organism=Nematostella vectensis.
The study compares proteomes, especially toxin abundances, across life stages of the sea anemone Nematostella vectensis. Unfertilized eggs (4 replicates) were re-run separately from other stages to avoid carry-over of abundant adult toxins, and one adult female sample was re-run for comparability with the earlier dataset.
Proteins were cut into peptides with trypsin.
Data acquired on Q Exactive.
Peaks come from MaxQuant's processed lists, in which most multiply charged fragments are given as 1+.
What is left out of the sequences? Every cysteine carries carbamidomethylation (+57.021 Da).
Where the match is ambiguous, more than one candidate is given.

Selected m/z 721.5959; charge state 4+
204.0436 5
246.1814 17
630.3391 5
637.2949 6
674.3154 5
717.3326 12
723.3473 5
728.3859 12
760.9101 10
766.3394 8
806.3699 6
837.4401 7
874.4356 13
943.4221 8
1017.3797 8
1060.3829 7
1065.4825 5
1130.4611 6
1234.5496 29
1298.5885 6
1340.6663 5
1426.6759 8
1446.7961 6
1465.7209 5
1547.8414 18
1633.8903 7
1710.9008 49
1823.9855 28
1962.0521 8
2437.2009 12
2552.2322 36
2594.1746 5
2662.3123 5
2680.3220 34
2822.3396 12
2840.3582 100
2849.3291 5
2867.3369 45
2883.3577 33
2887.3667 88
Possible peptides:
  [+43.0058]-CKDDEMTHLYTLIVRPDNTYEVK - 0.30
  CK[+43.0058]DDEMTHLYTLIVRPDNTYEVK - 0.05
These differ only in where the modification sits.
Measured neutral mass: 2882.354 Da
Fragment assignments (top candidate): 246.18 y2 | 1446.80 y12 | 1547.84 y13 | 1710.90 y14 | 1823.99 y15 | 2437.20 y20 | 2552.23 y21 | 2680.32 y22 | 1340.67 y22^2+ | 204.04 b1 | 1060.38 b8 | 2662.31 y22-18 | 717.33 precursor-17^4+ | 2883.36 precursor